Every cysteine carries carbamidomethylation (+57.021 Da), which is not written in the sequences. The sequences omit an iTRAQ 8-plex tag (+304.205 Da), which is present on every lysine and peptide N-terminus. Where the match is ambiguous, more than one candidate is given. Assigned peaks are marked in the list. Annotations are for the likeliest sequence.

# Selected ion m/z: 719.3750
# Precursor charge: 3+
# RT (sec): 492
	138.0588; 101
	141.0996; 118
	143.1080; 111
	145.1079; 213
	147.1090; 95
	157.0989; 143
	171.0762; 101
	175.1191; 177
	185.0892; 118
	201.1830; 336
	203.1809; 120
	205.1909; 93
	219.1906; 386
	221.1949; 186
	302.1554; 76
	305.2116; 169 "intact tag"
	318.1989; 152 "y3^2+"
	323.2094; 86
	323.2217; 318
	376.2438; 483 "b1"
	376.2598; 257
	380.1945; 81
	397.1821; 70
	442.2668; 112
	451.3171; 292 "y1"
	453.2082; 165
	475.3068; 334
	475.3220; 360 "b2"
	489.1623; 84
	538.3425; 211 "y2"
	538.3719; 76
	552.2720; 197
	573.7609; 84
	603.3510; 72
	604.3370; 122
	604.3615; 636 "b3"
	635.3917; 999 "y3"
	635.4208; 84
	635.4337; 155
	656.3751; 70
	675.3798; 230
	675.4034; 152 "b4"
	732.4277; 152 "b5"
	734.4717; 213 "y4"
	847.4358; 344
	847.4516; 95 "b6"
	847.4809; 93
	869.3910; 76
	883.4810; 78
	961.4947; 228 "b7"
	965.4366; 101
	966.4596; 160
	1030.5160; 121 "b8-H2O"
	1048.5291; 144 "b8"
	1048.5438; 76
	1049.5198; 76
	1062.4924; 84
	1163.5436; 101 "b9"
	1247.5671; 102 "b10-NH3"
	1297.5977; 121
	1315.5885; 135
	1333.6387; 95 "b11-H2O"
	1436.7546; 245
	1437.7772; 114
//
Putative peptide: AVEAGDNSDTSAVPSK (very high, 99%)
PTMs: only the fixed ones
Precursor mass error: -8.6 ppm
Explained intensity: 41%
Bonds covered: 13 of 15
Source protein: Ras-related protein (Ahy_A08g039975, A0A445BY48)
Protein positions: 182-197
Precursor neutral mass: 2155.103 Da
Order not fixed by the main ion series: T10-A12

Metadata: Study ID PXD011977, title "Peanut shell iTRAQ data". Organism of origin: Arachis hypogaea. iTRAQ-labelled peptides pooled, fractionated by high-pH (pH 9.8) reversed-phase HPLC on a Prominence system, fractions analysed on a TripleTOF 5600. The sample: run type: fraction series; material: shell; extract: high-pH reversed-phase peptide fraction; itraq channels: mixed treatment conditions. The proteins underwent trypsin digestion. Acquisition was done on TripleTOF 5600.